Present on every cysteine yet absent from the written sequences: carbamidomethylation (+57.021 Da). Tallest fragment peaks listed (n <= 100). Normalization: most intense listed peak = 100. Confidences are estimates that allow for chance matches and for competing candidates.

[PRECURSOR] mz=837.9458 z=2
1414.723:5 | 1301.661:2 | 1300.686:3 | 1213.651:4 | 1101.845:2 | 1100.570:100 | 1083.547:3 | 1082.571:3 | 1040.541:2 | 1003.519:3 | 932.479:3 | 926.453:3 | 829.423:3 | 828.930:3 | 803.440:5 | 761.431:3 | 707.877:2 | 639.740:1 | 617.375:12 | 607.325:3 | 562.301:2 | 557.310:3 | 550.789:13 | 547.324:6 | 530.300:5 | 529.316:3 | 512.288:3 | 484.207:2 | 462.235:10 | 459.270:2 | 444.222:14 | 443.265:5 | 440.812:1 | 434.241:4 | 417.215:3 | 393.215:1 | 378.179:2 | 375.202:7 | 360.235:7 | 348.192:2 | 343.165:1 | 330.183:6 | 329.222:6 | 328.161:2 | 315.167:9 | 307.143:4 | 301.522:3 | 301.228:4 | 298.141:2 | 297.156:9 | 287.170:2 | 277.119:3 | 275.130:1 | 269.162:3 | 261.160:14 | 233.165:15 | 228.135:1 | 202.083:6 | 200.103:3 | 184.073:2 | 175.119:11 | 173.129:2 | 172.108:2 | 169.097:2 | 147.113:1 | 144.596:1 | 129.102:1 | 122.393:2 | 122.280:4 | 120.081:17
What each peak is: 1100.570 is y10+ | 120.081 is immonium F | 233.165 is a2+ | 261.160 is b2+ | 444.222 is b4-H2O+ | 550.789 is y10++ | 617.375 is y5+ | 175.119 is y1+ | 462.235 is b4+ | 297.156 is internal LNS-H2O | 315.167 is internal LNS | 360.235 is y3+ | 375.202 is b3+ | 202.083 is internal NS | 803.440 is y7+ | 443.265 is internal KEGK | 1414.723 is y13+ | 1213.651 is y11+ | 434.241 is a4+ | 829.423 is parent-NH3++ | 1003.519 is y9+ | 557.310 is b5-H2O+ | 926.453 is b9-NH3+ | 1083.547 is y10-NH3+ | 1300.686 is y12+ | 1082.571 is y10-H2O+ | 932.479 is y8+ | 828.930 is parent-H2O++ | 607.325 is y11++ | 184.073 is internal NS-H2O | 484.207 is internal PAEAD | 169.097 is internal PA | 298.141 is internal PAE | 707.877 is y13++ | 393.215 is y7-H2O++ | 228.135 is internal LN
Top hit: FLNSLPAEADKEGKR
Probability correct: 99%
Runners-up: none close
Mods: none
Elemental formula: C73H119N21O24
Calculated mass: 1673.8737 Da
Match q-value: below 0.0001
Observed mass: 1673.877 Da

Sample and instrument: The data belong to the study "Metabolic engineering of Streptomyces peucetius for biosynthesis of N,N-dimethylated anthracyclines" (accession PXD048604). The material is from Streptomyces peucetius subsp. caesius. Proteins were digested with trypsin. Acquisition: HCD on Q Exactive HF.